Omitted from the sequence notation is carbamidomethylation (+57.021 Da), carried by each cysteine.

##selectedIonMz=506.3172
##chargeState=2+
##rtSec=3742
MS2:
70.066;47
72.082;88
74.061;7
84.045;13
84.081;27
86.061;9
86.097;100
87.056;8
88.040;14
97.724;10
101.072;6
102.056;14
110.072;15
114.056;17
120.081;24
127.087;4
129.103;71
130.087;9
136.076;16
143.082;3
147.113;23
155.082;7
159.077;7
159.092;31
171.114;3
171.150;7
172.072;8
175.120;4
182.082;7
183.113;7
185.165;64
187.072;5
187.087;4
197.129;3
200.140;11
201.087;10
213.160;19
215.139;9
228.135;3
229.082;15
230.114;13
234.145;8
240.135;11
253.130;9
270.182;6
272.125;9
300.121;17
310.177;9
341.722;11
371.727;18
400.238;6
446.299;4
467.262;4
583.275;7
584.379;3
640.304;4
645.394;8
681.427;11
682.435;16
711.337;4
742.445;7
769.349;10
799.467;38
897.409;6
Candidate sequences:
#1 VLGPAQIVSK	99%
Mods: none
Calculated mass: 1010.6124 Da
Share of listed intensity explained: 58%
Bond coverage: 6 of 9
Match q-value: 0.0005
Protein match: Uncharacterized protein (NEMVEDRAFT_v1g245623, A7SJ95)
Taxon: Nematostella vectensis
Measured neutral mass: 1010.620 Da
Stretches of unproven order: V1-L2, A5-Q6, I7-V8
Ion assignments: 147.11 (y1), 234.15 (y2), 446.30 (y4), 645.39 (y6), 742.45 (y7), 371.73 (y7²⁺), 799.47 (y8), 400.24 (y8²⁺), 213.16 (b2), 270.18 (b3), 129.10 (y1-H2O), 130.09 (y1-NH3), 185.17 (a2), 127.09 (int GP-CO), 155.08 (int GP), 171.11 (int LG), 70.07 (Imm-P), 72.08 (Imm-V), 84.05 (Imm-Q-NH3), 84.08 (Imm-K-NH3), 86.10 (Imm-L/I), 101.07 (Imm-Q)

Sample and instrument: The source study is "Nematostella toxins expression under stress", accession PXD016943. The sample was taken from Nematostella vectensis. The study asks how abiotic stress affects venom (toxin) production in the sea anemone Nematostella vectensis from populations along a latitudinal cline. For proteomics, female polyps from a Massachusetts and a North Carolina population were exposed to a combined stress (heat, salinity, UV) or kept at control conditions, and their proteomes were compared by label-free quantification, with control and stress samples run in pairs and technical triplicates. The sample: material: whole polyps (3 females pooled); strain: North Carolina population; treatment: control (20 °C, normal conditions). Peptides were produced with trypsin as the protease. The spectra come from Q Exactive, and fragmentation was by HCD.